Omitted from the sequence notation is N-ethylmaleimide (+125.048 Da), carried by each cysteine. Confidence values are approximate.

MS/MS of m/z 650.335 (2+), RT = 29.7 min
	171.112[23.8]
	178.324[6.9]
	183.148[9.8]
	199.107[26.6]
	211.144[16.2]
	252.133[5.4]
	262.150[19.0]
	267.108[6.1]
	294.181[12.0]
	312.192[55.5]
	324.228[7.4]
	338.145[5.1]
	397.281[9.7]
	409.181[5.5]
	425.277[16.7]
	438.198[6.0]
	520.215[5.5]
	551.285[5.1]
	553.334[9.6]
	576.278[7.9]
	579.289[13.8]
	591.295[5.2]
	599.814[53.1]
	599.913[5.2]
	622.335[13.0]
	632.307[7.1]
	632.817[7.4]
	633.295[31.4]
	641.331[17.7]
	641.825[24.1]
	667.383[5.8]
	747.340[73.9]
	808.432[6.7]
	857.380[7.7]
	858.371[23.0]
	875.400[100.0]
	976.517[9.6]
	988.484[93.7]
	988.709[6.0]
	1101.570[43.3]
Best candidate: TPLLQNGGQESR
Certainty: 99%
Alternatives: n/a
Modified residues: none; Elemental formula: C53H90N18O20; Monoisotopic mass: 1298.6579 Da; Matched intensity: 87%; Cleavages seen: 8 of 11; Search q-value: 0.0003; Order taken from the database: G8-E10, S11-R12
Annotated peaks:
y8 875.400
y9 988.484
y7 747.340
b3 312.192
y11++ 599.814
y10 1101.570
y6 633.295
b2 199.107
p-NH3++ 641.825
a2 171.112
y8-NH3 858.371
y2 262.150
p-H2O++ 641.331
b4 425.277
PL internal 211.144
b3-H2O 294.181
PL-CO internal 183.148
a4 397.281
b5 553.334
y5 576.278
y8-H2O 857.380
PLL internal 324.228
y8++ 438.198
b6 667.383
y11-NH3++ 591.295
y10++ 551.285

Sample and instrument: Species in the dataset: Yarrowia lipolytica and Rhodotorula toruloides. Recorded for this sample: strain: IFO0880; material: cells; method: label-free data-dependent acquisition, Orbitrap Fusion Lumos. Protein cleavage by trypsin. Fragmented by HCD.